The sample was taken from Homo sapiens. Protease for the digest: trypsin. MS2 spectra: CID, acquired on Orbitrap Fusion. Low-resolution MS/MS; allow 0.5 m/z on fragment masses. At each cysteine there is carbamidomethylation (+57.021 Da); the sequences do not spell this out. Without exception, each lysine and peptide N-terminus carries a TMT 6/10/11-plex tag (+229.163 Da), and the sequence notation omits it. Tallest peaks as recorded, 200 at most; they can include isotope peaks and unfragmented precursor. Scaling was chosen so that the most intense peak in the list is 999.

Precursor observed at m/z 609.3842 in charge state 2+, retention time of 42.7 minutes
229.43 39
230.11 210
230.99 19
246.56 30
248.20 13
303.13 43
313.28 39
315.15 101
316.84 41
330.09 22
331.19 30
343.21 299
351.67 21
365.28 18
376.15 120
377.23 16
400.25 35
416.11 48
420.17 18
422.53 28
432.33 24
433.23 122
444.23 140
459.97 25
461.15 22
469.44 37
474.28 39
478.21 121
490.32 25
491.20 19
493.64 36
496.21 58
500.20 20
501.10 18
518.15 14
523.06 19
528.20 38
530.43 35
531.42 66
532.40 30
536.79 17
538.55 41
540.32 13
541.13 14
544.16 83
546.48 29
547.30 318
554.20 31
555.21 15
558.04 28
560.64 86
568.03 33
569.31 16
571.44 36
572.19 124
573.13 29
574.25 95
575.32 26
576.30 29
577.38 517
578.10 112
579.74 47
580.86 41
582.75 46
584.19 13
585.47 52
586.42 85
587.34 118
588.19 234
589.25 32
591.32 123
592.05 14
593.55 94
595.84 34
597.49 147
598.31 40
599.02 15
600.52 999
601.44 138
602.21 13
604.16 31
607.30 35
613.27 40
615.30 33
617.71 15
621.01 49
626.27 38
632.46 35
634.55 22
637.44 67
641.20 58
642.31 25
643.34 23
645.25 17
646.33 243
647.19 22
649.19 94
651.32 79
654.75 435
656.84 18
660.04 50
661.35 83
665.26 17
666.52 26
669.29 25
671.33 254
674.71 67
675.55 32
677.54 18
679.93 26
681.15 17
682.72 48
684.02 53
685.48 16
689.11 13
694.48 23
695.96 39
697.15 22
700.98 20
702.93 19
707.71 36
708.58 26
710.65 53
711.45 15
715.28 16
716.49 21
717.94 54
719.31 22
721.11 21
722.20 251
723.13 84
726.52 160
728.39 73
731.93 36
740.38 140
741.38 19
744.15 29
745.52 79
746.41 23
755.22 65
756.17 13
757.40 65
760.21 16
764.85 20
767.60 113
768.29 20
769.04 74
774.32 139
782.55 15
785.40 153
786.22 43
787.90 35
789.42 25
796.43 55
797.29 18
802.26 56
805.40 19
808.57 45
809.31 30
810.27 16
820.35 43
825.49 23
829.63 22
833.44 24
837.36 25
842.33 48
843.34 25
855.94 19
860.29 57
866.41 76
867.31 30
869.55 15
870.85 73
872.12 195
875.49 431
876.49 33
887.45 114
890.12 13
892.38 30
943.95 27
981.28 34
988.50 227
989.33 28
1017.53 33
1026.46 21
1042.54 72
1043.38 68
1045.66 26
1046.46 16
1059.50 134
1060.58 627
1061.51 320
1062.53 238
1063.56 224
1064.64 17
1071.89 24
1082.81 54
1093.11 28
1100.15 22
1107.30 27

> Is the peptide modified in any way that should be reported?
The answer is no.

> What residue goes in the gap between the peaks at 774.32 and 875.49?
A residue mass of 101.05, that of threonine (T), matches the observed gap of 101.17.

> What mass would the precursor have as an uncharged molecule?
1216.754 Da, which is the difference m/z − 1.00728 multiplied by 2.

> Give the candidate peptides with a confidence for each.
LTQVNGK (confident, 99%)

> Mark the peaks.
315.15 a1 | 343.21 b1 | 376.15 y1 | 377.23 y1 M+1 | 433.23 y2 | 444.23 b2 | 547.30 y3 | 572.19 b3 | 573.13 b3 M+1 | 600.52 precursor-H2O^2+ | 646.33 y4 | 647.19 y4 M+1 | 671.33 b4 | 774.32 y5 | 785.40 b5 | 786.22 b5 M+1 | 842.33 b6 | 843.34 b6 M+1 | 875.49 y6 | 876.49 y6 M+1

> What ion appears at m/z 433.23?
m/z 433.23 is assigned as y2, that is, the last 2 residues (GK), charge 1+.

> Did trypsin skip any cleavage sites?
There are none.

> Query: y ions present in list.
y1, y2, y3, y4, y5 and y6.